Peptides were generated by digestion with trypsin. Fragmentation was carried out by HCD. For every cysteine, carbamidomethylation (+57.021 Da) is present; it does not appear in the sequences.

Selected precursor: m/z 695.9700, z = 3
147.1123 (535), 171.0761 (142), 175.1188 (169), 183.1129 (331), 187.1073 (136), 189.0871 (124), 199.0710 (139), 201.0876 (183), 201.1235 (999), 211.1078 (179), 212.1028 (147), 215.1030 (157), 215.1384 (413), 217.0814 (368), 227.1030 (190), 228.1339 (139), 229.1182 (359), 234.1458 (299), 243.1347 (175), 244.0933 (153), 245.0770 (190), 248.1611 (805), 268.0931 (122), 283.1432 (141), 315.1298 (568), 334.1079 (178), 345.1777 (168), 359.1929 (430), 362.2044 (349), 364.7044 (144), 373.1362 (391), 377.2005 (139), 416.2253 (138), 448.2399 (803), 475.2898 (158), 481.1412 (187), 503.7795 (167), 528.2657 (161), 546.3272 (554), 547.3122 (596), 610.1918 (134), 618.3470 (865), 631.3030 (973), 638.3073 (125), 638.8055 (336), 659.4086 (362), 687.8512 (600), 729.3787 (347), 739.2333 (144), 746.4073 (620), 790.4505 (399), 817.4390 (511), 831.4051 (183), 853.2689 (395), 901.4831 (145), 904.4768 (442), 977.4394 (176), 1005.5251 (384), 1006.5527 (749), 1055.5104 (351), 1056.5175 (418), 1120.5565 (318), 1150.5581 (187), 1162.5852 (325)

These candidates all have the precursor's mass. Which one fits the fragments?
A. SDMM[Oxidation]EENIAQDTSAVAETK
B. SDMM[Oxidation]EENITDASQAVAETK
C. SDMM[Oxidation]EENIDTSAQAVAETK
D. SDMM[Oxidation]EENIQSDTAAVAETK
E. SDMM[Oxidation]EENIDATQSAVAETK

The answer is C.

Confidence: 0.95
Assignments: 618.3470 y6, 248.1611 y2, 448.2399 y4, 746.4073 y7, 547.3122 y5, 147.1123 y1, 817.4390 y8, 904.4768 y9, 359.1929 y3-18, 853.2689 b7, 373.1362 internal-EEN, 1005.5251 y10, 729.3787 y7-17, 1120.5565 y11, 481.1412 b4, 334.1079 b3, 364.7044 y7-18^2, 739.2333 b6, 377.2005 y3, 610.1918 b5